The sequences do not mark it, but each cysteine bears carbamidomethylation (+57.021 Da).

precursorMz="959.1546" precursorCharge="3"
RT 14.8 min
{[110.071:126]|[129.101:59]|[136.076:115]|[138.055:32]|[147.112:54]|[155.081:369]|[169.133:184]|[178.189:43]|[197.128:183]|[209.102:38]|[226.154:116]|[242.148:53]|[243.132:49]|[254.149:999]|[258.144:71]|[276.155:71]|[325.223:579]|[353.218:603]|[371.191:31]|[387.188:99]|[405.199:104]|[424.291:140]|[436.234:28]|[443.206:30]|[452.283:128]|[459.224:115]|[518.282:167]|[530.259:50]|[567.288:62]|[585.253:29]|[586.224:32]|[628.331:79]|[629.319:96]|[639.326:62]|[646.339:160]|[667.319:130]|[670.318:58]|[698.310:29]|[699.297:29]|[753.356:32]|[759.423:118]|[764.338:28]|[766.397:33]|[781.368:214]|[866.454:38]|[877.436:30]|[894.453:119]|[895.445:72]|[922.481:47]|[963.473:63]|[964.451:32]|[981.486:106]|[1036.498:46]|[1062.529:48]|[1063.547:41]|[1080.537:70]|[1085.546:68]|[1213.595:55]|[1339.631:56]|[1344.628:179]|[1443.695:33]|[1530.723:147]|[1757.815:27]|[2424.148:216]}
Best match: VPGVVPVFDAHNLSVGSDYYIQLEEK
Estimated probability: 99%
Next best: none found
Modified residues: none
Molecular formula: C132H199N31O41
Monoisotopic mass: 2874.4440 Da
Precursor error: -0.7 ppm
Intensity explained: 79%
Backbone bonds with an ion: 15 of 25
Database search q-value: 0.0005
Residues whose order the peaks leave open: V1-P2, P6-L13, G16-D18
Fragment ions: 110.071: imm H | 129.101: y1-H2O | 136.076: imm Y | 147.112: y1 | 155.081: int. PG | 169.133: a2 | 197.128: b2 | 209.102: int. AH | 226.154: a3 | 242.148: int. IQ | 243.132: int. LE | 254.149: b3 | 258.144: y2-H2O | 276.155: y2 | 325.223: a4 | 353.218: b4 | 371.191: int. QLE | 387.188: y3-H2O | 405.199: y3 | 424.291: a5 | 452.283: b5 | 459.224: int. PVFD | 518.282: y4 | 530.259: int. PVFDA | 628.331: y5-H2O | 629.319: y5-NH3 | 646.339: y5 | 667.319: int. PVFDAH | 759.423: y6 | 922.481: y7 | 1085.546: y8 | 1344.628: y11 | 1443.695: y12 | 1530.723: y13 | 2424.148: y21

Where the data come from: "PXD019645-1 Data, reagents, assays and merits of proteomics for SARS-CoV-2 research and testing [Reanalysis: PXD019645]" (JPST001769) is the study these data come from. enzyme=trypsin. Run on Orbitrap Fusion Lumos.